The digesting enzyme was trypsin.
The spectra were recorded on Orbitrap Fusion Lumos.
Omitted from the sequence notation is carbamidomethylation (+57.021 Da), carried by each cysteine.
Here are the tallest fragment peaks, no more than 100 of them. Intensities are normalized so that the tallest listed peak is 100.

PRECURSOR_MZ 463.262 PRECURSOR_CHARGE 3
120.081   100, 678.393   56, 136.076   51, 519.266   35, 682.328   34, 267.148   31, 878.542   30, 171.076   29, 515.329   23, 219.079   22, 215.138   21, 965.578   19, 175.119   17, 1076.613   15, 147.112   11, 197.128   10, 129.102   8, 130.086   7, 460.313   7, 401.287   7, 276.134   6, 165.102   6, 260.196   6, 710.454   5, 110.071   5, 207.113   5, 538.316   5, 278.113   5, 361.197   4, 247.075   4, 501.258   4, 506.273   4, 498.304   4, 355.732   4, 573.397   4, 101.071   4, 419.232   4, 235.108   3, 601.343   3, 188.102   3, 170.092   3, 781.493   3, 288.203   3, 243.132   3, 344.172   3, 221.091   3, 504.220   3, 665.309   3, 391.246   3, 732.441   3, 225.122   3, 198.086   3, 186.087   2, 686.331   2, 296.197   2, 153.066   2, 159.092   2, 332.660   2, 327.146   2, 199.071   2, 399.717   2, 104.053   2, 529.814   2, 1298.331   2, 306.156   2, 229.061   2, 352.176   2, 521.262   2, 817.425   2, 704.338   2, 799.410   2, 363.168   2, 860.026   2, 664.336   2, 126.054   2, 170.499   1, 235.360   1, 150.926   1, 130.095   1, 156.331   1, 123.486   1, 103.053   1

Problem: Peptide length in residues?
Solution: Residues: 12.

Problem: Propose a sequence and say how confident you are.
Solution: FFQSPAHISLLK (99%)

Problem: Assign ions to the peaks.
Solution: y1+ = 147.112, y2+ = 260.196, y4+ = 460.313, y5+ = 573.397, y6+ = 710.454, y6++ = 355.732, y7+ = 781.493, y7++ = 391.246, y8+ = 878.542, y9+ = 965.578, y1-H2O+ = 129.102, y1-NH3+ = 130.086, y10-NH3+ = 1076.613, y10-H2O++ = 538.316, a2+ = 267.148, PAH internal = 306.156, FQS internal = 363.168, PAHIS internal = 506.273, immonium Q = 101.071, immonium H = 110.071, immonium F = 120.081

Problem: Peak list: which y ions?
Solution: y1, y2, y4, y5, y6, y7, y8 and y9.

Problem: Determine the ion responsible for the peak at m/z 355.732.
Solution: mz=355.732; ion=y6++; description=the last 6 residues (HISLLK), charge 2+